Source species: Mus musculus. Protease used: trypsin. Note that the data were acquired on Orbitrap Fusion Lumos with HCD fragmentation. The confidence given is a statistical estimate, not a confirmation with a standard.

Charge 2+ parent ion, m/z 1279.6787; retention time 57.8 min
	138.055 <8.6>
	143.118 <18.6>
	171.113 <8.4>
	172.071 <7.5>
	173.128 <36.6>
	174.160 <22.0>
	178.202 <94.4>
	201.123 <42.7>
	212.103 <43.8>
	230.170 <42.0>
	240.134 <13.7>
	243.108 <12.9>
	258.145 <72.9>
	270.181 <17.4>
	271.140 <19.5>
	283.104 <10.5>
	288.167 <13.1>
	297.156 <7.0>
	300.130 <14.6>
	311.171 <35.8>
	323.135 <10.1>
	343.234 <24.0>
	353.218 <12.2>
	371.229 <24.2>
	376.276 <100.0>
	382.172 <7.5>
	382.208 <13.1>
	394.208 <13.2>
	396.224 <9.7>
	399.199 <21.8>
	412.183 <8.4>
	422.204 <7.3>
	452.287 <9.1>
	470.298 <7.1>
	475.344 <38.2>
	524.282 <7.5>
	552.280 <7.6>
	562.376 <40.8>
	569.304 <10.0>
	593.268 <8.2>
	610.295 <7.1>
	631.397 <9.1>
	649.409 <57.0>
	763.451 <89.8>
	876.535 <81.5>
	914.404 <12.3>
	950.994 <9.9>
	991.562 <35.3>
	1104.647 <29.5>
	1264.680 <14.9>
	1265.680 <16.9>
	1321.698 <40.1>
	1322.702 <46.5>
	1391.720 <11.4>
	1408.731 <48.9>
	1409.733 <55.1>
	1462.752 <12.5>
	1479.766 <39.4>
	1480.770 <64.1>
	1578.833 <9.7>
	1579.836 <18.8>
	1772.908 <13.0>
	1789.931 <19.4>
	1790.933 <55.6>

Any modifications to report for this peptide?
Yes. Modification list: carbamidomethylation on C15 and a TMT 6/10/11-plex tag on K23.

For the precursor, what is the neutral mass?
2557.343 Da, found by subtracting 1.00728 from the m/z and multiplying the difference by 2.

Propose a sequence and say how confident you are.
TVGIVGNQPNVASGC[Carbamidomethyl]LDINSSVK[TMT6plex] (confidence 0.99)

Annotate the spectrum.
* 376.276 = y1
* 763.451 = y5
* 876.535 = y6
* 258.145 = b3
* 1480.770 = y12 isotope
* 649.409 = y4
* 1409.733 = y11 isotope
* 1408.731 = y11
* 1322.702 = y10 isotope
* 212.103 = internal-PN
* 201.123 = b2
* 230.170 = tag ion
* 562.376 = y3
* 1321.698 = y10
* 1479.766 = y12
* 475.344 = y2
* 173.128 = a2
* 311.171 = internal-PNV
* 991.562 = y7
* 1104.647 = y8
* 371.229 = b4
* 343.234 = a4
* 399.199 = internal-VGNQ
* 271.140 = internal-VGN
* 1789.931 = y15
* 143.118 = internal-GI-CO
* 270.181 = internal-VGI
* 1265.680 = y9 isotope
* 1264.680 = y9
* 300.130 = internal-GNQ
* 240.134 = b3-H2O
* 382.208 = internal-PNVA
* 1772.908 = y15-NH3
* 243.108 = internal-NQ
* 1462.752 = y12-NH3
* 353.218 = b4-H2O
* 950.994 = y16-NH3++
* 1578.833 = y13
* 452.287 = b5-H2O
* 631.397 = y4-H2O
* 171.113 = internal-GI
* 172.071 = internal-GN
* 470.298 = b5

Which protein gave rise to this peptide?
Propionyl-CoA carboxylase beta chain, mitochondrial (Pccb, Q99MN9), residues 353 to 375.

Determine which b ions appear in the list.
b2, b3, b4 and b5.

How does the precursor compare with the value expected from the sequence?
From the calculated m/z, 1279.6759, an error of +2.2 ppm follows.